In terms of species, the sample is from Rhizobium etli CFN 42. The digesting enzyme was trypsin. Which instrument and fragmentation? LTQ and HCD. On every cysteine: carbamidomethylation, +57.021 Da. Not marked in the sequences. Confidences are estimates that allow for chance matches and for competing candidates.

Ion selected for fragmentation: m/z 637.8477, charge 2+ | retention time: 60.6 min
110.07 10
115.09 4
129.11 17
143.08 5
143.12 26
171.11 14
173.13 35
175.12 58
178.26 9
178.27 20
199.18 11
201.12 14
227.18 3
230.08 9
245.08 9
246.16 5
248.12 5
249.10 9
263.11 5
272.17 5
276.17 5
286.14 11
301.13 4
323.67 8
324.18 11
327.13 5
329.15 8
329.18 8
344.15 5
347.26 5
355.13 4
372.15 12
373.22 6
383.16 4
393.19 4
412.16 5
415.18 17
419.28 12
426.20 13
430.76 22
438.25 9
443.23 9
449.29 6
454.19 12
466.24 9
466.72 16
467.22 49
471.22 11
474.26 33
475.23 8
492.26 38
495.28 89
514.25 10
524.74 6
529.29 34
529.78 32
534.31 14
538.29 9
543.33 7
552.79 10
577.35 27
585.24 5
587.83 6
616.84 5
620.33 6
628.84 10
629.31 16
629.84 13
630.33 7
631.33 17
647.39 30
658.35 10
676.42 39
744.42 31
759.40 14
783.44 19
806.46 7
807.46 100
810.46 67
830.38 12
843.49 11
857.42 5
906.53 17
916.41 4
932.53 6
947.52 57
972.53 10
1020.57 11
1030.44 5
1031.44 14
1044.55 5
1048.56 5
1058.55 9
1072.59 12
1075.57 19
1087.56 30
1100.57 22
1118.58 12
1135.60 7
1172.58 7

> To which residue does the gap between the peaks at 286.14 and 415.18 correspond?
Here the gap is 129.04, a match for glutamate (E) with its residue mass of 129.04.

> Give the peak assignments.
- a2, 143.12
- b2, 171.11
- y1, 175.12
- b3, 286.14
- int VDE, 344.15
- b4, 415.18
- y7++, 430.76
- y4-NH3, 475.23
- y4, 492.26
- y8++, 495.28
- b5, 514.25
- y9++, 552.79
- parent-H2O++, 628.84
- y5-NH3, 631.33
- y6-NH3, 744.42
- b7, 783.44
- y7-NH3, 843.49
- y8-NH3, 972.53
- a10, 1072.59
- y9-NH3, 1087.56
- b10, 1100.57

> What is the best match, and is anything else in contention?
1. AVDEVIRPGYR (confident, 99%)

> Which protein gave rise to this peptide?
Hypothetical conserved protein (RHE_CH00302, Q2KDG2), residues 42 to 52.

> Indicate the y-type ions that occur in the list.
y1, y4, y7, y8 and y9.

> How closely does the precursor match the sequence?
m/z (calc) = 637.8462; error = +2.3 ppm.